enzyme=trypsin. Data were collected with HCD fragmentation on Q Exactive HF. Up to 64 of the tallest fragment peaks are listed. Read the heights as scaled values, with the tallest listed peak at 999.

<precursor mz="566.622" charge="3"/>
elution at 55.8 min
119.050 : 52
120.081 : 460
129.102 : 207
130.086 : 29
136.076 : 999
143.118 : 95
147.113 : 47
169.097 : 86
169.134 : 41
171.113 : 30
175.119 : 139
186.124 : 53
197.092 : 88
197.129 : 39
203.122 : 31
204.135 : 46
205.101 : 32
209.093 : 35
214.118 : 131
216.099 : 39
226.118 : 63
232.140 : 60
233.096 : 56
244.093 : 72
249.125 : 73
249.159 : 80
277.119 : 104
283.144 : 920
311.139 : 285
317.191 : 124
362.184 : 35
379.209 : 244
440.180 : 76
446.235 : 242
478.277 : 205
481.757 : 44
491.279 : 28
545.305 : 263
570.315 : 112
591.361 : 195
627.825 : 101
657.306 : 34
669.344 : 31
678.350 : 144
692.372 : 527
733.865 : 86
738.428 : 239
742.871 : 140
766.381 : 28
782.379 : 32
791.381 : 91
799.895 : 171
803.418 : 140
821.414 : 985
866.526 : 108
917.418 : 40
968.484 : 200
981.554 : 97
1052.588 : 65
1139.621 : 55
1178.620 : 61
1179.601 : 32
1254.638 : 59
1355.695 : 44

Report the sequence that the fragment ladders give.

Neutral mass 1696.844 Da (precursor m/z 566.622, 3+).

y ions, from the C-terminus, starting at water plus a proton (19.018):
y1 175.119: +156.101 = R
y2 232.140: +57.021 = G
y3 379.209: +147.069 = F
y4 478.277: +99.068 = V
y5 591.361: +113.084 = L/I
y6 738.428: +147.067 = F
y7 866.526: +128.098 = K
y8 981.554: +115.028 = D
y9 1052.588: +71.034 = A
y10 1139.621: +87.033 = S
y11 1254.638: +115.017 = D
y12 1355.695: +101.057 = T
What is left from the last y ion to MH+: 342.16 = a gap, not read here

Sequence with mass gaps: <342.16>TDSADKFLVFGR. Leu and Ile weigh the same, so both are written L.

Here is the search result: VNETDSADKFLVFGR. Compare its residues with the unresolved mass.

Gap 342.16 -> VNE (342.154)
Peptide mass: 1696.842 Da (calculated).

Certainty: confident
Marked peaks: F immonium 120.081, y1+ 175.119, a2+ 186.124, b2-NH3+ 197.092, b2+ 214.118, y2+ 232.140, y3-NH3+ 362.184, y3+ 379.209, y4+ 478.277, y8++ 491.279, y10++ 570.315, y5+ 591.361, y11++ 627.825, y12-H2O++ 669.344, y12++ 678.350, b13++ 733.865, y6+ 738.428, y13++ 742.871, y14-NH3++ 791.381, y14++ 799.895, y7+ 866.526, y8+ 981.554, y9+ 1052.588, y10+ 1139.621, y11+ 1254.638, y12+ 1355.695